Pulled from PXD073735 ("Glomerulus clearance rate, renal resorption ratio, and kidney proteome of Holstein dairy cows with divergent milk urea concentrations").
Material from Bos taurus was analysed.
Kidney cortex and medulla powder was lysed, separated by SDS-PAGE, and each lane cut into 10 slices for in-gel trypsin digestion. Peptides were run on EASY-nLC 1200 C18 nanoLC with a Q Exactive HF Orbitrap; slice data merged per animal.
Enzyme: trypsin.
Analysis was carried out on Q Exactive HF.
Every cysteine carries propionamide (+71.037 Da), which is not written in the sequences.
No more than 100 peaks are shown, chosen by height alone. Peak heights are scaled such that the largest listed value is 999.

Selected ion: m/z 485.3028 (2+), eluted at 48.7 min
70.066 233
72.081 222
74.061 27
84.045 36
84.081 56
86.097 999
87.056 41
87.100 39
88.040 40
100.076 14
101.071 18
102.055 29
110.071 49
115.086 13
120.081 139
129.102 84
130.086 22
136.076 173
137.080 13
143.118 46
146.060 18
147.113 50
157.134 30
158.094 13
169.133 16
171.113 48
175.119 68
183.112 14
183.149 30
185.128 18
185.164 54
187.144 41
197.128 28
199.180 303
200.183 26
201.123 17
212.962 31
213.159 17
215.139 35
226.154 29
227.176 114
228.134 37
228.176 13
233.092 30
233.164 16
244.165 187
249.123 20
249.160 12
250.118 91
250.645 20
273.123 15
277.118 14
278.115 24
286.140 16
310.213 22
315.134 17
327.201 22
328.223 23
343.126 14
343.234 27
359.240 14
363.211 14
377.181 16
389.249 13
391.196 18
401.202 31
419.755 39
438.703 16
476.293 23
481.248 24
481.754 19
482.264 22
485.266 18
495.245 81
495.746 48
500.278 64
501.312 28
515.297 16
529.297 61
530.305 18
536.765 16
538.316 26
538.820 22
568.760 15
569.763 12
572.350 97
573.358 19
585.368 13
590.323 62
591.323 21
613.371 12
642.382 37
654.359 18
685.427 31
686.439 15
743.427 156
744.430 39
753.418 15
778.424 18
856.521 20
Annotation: imm P 70.066, imm V 72.081, imm T 74.061, imm E-H2O 84.045, imm K-NH3 84.081, imm L/I 86.097, imm L/I 13C 87.100, imm E 102.055, y1-H2O 129.102, y1-NH3 130.086, internal-LG-CO 143.118, y1 147.113, internal-VP-CO 169.133, internal-LG 171.113, internal-LT-CO 187.144, internal-VP 197.128, a2 199.180, a2 13C 200.183, internal-LT 215.139, y2-H2O 226.154, b2 227.176, y2 244.165, internal-GEV 286.140, b3-H2O 310.213, b3 328.223, y3 343.234, y7-H2O++ 363.211, internal-TLGE 401.202, y8-H2O++ 419.755, precursor-H2O++ 476.293, y5 529.297, y5 13C 530.305, y6 642.382, y7 743.427, y7 13C 744.430, y8 856.521
Top candidate: ILTLGEVPK (confidence 99%)
Molecular formula: C45H80N10O13
Theoretical neutral mass: 968.5906 Da
Explained intensity: 62%
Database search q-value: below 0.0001
Protein's organism: Bos taurus
Order not shown by the fragments: G5-E6